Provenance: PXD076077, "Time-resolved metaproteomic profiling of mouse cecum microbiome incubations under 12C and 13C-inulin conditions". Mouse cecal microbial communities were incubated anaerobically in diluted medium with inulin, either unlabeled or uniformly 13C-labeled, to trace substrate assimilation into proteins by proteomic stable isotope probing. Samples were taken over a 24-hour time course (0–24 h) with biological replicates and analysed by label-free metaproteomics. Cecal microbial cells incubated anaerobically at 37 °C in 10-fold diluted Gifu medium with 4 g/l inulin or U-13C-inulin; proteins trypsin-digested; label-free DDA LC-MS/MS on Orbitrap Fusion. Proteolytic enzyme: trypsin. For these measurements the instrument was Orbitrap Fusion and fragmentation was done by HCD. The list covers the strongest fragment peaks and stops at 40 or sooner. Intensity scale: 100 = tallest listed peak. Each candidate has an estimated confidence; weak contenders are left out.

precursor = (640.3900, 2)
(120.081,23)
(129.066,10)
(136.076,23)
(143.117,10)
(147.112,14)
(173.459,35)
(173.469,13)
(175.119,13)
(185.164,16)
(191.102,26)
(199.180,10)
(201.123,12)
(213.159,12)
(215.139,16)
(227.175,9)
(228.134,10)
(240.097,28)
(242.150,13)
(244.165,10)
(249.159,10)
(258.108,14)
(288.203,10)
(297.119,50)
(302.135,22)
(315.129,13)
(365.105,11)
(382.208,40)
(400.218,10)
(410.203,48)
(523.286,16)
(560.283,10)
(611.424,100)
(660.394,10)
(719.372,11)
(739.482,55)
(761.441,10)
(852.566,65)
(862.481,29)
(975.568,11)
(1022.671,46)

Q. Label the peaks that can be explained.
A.
175.119: y_1+
199.180: int LL-CO
227.175: int LL
240.097: b_2-H2O+
242.150: int LQ
258.108: b_2+
288.203: y_2+
297.119: b_3-H2O+
315.129: b_3+
410.203: b_4-H2O+
523.286: b_5-H2O+
611.424: y_5+
739.482: y_6+
852.566: y_7+
1022.671: y_9+

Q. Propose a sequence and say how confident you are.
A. EQGLLQPIILR
Match probability: 0.99
Not ruled out: nothing close

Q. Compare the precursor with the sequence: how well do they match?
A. Compared with the calculated m/z (640.3903), the error amounts to -0.4 ppm.

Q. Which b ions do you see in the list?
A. b2 and b3.

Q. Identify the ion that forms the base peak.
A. The ion y_5+ gives the peak at m/z 611.424; it corresponds to the last 5 residues (PIILR), charge 1+.